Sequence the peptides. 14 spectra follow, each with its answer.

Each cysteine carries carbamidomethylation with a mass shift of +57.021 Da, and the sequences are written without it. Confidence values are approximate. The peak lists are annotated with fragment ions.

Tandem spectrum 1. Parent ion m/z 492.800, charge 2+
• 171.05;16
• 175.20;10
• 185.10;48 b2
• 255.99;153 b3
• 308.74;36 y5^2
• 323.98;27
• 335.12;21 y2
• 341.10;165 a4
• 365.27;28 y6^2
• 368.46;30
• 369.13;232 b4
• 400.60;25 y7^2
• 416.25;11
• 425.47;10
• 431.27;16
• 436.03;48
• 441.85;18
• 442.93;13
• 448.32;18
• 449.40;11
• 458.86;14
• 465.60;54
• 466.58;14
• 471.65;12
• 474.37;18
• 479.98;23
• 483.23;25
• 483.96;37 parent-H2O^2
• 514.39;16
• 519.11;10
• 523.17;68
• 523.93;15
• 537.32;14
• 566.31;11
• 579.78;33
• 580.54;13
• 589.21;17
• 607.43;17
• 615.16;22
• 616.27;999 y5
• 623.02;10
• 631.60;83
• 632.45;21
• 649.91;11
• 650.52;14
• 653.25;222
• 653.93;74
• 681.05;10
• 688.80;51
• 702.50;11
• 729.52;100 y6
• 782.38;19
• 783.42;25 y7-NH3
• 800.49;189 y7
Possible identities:
1. ALALPAICR [99%]
Formula: C43H77N13O11S; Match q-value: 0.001; Measured neutral mass: 983.585 Da

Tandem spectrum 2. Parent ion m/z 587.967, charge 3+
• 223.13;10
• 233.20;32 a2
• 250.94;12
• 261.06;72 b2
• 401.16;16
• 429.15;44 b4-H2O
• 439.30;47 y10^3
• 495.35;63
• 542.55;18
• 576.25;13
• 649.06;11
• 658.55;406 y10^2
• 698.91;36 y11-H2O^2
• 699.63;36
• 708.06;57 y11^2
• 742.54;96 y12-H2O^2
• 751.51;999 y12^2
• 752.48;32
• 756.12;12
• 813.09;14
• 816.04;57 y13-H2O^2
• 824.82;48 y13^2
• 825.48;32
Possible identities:
1. IFSVPTFHFYYQGR [90%]
Formula: C87H116N20O20; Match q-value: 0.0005; Taxon: Oryza sativa; Measured neutral mass: 1760.879 Da

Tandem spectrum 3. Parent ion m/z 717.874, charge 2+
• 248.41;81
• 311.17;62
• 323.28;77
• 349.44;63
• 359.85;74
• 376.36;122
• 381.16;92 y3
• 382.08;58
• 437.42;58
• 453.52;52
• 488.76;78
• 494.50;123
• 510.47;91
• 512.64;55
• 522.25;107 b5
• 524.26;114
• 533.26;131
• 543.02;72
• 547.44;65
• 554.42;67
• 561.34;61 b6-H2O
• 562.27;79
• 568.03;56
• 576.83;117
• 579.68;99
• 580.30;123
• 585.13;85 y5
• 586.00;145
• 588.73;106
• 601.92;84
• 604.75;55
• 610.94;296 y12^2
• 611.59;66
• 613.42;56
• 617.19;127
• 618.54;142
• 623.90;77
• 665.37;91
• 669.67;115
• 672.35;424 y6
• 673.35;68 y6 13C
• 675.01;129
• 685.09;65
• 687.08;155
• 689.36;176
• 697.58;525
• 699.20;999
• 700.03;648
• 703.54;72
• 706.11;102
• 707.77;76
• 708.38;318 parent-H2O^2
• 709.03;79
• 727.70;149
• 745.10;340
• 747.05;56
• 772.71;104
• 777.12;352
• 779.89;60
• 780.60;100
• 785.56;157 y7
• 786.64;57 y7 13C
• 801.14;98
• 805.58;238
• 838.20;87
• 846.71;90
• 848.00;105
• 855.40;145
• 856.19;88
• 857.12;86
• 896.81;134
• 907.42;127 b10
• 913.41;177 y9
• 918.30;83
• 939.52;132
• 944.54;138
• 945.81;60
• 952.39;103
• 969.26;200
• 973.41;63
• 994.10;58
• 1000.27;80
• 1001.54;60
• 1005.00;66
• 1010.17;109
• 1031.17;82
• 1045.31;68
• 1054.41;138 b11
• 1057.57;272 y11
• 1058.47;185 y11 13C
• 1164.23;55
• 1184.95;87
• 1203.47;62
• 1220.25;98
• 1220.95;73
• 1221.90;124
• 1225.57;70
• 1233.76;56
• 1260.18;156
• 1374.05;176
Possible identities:
1. ITYGSGAISGFFSK [99%]
Formula: C67H99N15O20; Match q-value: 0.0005; Measured neutral mass: 1433.733 Da

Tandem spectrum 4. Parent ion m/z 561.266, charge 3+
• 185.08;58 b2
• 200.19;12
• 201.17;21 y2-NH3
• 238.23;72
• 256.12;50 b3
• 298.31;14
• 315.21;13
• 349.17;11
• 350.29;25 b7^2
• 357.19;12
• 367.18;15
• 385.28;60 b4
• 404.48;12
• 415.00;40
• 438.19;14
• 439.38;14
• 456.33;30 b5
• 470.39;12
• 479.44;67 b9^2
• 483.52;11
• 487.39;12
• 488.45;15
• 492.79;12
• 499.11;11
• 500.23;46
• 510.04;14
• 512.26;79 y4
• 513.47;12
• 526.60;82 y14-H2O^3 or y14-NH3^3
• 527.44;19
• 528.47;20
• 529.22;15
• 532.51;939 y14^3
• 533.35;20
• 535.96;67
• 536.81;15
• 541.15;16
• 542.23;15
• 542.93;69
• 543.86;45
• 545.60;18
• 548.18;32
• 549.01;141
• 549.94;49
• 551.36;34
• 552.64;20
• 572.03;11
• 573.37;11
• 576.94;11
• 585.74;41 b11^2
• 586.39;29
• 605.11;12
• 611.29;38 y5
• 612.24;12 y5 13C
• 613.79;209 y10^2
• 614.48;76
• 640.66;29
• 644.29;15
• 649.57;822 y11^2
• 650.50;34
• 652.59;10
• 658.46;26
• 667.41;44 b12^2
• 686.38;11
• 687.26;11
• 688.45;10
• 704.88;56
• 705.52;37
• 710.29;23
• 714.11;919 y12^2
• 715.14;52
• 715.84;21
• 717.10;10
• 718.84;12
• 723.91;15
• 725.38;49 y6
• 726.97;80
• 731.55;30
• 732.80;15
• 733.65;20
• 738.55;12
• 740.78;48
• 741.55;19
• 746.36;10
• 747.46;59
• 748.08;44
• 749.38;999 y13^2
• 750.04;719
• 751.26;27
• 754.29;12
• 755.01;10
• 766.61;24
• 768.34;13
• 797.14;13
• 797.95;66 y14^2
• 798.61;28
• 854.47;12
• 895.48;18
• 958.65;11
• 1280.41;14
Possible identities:
1. SPAEASREENVYMAK [99%]
Formula: C70H112N20O26S; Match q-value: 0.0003; Taxon: Oryza sativa; Measured neutral mass: 1680.776 Da

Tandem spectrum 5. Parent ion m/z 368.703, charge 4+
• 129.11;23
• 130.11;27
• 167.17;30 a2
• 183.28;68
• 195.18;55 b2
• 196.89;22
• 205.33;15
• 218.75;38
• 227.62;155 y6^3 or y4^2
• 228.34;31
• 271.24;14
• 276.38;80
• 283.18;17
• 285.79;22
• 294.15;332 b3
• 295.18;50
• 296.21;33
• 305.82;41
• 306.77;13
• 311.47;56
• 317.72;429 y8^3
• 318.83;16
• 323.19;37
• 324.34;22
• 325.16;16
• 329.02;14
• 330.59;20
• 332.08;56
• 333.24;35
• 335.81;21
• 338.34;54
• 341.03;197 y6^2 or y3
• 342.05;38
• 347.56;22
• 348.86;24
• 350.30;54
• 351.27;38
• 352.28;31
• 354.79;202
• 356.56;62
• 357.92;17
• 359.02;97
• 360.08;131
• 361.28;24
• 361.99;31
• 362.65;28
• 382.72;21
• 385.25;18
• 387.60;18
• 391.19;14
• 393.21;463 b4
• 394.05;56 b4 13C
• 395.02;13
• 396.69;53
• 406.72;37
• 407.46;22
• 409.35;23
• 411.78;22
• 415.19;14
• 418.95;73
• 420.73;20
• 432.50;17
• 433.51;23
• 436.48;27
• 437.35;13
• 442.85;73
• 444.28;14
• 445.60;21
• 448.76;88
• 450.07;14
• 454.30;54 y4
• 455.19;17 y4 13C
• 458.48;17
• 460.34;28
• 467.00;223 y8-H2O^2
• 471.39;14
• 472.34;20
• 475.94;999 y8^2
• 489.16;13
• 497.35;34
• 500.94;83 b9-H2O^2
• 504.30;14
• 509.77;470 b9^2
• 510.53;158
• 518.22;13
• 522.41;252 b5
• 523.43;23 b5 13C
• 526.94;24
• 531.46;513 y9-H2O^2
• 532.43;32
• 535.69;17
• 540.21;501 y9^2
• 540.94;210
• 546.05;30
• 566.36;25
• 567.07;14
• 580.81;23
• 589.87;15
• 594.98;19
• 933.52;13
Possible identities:
1. HGVVENRPELGHK [99%]
Formula: C63H102N22O19; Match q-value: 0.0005; Measured neutral mass: 1470.783 Da

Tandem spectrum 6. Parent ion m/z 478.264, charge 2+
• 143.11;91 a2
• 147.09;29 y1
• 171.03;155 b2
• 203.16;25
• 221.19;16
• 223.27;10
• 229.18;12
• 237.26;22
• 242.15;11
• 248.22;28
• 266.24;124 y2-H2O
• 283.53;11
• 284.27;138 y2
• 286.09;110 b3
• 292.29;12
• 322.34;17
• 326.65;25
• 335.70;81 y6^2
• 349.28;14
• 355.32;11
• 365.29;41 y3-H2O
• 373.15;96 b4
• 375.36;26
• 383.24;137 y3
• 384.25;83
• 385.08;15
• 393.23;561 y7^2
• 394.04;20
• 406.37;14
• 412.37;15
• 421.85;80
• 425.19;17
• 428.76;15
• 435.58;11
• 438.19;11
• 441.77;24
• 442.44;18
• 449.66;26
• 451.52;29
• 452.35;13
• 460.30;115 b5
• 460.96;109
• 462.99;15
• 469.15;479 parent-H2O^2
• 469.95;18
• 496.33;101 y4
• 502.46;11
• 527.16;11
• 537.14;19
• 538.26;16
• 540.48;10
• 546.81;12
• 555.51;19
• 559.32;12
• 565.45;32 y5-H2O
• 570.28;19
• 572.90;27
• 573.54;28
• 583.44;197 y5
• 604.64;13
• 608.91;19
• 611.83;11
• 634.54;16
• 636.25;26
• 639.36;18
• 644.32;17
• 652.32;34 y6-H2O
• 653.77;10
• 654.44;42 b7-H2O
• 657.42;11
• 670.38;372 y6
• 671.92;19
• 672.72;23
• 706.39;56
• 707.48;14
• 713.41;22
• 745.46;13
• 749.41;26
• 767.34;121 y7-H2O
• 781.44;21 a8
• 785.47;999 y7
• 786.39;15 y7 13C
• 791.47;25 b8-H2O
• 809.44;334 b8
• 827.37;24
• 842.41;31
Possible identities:
1. GLDSSLVHK [99%]
Formula: C41H70N12O14; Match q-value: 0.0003; Taxon: Oryza sativa; Measured neutral mass: 954.513 Da

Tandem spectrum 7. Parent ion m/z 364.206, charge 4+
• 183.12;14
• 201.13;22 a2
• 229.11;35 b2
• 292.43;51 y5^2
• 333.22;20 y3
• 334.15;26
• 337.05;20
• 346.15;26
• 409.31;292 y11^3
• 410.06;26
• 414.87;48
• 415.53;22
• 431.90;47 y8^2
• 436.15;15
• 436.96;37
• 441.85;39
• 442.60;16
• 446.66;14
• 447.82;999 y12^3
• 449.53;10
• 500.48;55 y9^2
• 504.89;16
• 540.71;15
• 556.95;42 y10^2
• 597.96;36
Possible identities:
1. IDLIHAAHHLADK [99%]
Formula: C65H104N20O18; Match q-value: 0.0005; Taxon: Oryza sativa; Measured neutral mass: 1452.795 Da

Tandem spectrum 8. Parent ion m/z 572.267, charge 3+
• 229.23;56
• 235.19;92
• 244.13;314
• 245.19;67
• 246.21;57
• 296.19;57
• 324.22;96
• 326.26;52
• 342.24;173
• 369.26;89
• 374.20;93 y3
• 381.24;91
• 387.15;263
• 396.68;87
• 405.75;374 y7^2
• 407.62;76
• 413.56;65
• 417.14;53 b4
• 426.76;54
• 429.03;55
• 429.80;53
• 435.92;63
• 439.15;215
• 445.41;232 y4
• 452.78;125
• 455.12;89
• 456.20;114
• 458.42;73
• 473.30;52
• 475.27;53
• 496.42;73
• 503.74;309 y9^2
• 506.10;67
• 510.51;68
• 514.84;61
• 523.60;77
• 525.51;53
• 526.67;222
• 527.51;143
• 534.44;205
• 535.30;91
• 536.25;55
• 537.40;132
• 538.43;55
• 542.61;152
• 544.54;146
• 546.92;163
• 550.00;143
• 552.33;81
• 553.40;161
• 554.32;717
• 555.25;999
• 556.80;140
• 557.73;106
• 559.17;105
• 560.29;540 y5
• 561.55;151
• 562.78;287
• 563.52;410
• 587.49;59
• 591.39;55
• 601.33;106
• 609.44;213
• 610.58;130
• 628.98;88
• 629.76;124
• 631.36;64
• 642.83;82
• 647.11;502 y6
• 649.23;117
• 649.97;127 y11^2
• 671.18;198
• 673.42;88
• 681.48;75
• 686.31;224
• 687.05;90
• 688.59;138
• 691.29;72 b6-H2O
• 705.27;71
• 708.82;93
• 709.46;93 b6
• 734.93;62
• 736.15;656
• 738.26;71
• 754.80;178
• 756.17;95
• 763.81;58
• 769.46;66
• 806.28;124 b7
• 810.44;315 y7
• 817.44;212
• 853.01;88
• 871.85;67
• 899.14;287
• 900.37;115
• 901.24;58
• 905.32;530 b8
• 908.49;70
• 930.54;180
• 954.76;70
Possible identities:
1. TSVEYEPVYSDAQAR [99%]
Formula: C74H111N19O28; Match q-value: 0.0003; Taxon: Oryza sativa; Measured neutral mass: 1713.779 Da

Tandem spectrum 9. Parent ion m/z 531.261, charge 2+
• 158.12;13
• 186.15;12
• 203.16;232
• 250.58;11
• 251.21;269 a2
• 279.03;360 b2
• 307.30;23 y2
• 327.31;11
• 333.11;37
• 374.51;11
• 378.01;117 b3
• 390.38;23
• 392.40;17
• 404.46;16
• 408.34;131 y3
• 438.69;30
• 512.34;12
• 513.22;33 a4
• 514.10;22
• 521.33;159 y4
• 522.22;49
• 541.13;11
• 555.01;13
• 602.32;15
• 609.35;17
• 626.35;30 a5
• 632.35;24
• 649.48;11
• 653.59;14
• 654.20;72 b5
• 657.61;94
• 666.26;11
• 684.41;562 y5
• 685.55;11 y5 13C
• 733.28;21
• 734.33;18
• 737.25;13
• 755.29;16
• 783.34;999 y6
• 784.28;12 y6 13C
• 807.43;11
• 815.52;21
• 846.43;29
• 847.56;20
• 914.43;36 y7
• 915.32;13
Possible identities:
1. FMVYLTCK [99%]
Formula: C49H76N10O12S2; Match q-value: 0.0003; Taxon: Oryza sativa; Measured neutral mass: 1060.507 Da

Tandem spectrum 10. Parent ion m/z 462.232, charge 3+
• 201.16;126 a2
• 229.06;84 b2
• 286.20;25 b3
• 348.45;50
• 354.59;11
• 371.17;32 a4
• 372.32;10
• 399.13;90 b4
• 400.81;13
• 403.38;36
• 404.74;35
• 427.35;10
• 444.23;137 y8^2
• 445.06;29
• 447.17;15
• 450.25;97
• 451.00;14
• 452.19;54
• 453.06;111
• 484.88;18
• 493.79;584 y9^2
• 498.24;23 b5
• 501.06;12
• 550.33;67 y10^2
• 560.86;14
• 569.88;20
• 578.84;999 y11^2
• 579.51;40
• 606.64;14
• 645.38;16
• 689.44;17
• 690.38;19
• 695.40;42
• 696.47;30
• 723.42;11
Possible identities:
1. DLGIVSHESSNAR [99%]
Formula: C56H93N19O22; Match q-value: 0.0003; Taxon: Oryza sativa; Measured neutral mass: 1383.674 Da

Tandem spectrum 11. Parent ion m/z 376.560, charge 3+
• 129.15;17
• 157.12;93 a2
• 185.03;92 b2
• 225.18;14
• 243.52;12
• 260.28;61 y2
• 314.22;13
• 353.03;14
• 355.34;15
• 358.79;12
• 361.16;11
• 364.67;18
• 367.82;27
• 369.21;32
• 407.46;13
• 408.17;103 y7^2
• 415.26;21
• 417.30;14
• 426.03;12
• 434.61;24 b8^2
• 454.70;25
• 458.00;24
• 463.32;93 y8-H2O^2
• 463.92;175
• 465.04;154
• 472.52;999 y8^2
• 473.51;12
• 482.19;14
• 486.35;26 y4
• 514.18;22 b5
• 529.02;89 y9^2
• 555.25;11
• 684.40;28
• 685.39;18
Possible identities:
1. ALESLKPELK [99%]
Formula: C51H90N12O16; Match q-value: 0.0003; Taxon: Oryza sativa; Measured neutral mass: 1126.658 Da

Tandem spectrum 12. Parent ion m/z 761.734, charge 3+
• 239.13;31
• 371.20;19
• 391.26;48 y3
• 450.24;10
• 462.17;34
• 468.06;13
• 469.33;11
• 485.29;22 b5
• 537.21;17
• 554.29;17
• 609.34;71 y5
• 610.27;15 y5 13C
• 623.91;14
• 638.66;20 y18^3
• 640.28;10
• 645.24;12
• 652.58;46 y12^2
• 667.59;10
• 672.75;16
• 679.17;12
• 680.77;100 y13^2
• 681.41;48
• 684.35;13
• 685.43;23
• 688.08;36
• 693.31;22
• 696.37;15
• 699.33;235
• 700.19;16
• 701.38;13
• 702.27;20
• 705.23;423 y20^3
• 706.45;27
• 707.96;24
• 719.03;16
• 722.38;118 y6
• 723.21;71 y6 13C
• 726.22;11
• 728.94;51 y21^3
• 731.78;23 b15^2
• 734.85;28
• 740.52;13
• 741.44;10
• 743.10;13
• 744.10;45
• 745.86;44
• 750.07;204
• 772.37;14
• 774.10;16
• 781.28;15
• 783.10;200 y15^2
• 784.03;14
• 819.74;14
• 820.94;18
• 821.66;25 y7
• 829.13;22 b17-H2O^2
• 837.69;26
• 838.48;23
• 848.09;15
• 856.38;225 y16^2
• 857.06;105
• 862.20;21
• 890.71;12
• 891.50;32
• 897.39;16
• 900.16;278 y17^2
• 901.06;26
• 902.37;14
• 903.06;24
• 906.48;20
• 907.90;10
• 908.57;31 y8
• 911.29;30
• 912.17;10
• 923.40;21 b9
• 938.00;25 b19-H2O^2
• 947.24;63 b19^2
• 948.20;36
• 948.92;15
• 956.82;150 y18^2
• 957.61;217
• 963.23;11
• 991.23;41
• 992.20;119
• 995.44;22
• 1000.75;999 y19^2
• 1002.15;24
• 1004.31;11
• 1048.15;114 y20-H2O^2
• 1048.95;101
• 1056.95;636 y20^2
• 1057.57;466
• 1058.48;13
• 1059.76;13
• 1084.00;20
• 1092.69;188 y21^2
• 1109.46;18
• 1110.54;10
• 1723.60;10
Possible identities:
1. VALSNSFGFGGHNSSVLFAPFK [99%]
Formula: C107H155N27O29; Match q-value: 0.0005; Taxon: Oryza sativa; Measured neutral mass: 2282.180 Da

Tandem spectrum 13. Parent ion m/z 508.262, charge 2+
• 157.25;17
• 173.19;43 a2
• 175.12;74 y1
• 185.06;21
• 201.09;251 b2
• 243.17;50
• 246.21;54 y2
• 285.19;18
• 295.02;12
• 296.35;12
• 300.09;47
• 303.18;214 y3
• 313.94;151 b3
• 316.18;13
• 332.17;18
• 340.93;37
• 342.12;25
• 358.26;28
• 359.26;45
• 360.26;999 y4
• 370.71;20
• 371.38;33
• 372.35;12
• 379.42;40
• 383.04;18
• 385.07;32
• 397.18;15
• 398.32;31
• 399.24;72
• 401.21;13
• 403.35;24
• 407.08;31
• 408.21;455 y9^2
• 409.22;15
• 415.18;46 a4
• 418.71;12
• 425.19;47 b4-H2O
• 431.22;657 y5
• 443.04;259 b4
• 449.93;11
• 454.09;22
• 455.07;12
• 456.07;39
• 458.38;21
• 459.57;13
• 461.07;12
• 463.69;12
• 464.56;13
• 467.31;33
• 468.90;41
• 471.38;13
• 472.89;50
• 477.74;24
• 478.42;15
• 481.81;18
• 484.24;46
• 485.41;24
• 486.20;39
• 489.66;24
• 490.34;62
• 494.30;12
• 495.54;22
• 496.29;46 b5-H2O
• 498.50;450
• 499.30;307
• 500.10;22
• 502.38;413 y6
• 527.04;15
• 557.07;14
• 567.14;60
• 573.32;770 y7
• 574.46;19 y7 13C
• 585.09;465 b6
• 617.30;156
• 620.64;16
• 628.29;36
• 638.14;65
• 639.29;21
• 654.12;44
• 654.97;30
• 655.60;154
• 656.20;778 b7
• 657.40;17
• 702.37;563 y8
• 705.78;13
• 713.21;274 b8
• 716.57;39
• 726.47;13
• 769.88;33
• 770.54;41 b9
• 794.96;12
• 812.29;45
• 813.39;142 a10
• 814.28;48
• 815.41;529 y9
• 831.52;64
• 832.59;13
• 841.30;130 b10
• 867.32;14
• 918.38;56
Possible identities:
1. AELEAAAGGAR [99%]
Formula: C41H70N14O16; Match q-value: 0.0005; Measured neutral mass: 1014.509 Da

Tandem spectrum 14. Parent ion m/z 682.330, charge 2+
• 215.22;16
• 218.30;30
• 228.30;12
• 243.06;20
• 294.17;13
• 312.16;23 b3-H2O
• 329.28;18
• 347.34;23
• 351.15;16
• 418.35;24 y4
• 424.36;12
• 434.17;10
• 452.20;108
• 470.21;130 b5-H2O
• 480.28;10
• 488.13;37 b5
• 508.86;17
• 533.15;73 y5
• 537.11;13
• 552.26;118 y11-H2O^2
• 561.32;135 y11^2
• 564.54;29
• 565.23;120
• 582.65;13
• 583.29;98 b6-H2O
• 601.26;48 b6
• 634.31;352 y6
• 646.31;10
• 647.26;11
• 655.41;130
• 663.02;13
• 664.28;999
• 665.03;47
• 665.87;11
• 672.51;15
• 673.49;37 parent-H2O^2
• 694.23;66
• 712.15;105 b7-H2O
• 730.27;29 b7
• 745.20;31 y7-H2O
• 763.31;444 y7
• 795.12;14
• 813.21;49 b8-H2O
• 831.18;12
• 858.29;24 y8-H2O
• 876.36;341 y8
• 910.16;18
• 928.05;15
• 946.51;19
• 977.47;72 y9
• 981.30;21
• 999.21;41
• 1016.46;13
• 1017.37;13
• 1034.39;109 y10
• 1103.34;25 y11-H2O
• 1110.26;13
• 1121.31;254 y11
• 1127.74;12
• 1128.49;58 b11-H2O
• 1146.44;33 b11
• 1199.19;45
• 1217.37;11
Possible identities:
1. ELSGTLETDAEAK [99%]
Formula: C56H94N14O25; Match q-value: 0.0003; Measured neutral mass: 1362.645 Da

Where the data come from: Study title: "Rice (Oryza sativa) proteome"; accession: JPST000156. The sample derives from Oryza sativa. Proteolysis: trypsin. Instrument = LTQ Orbitrap. MS2 resolution: low (0.5 m/z tolerance).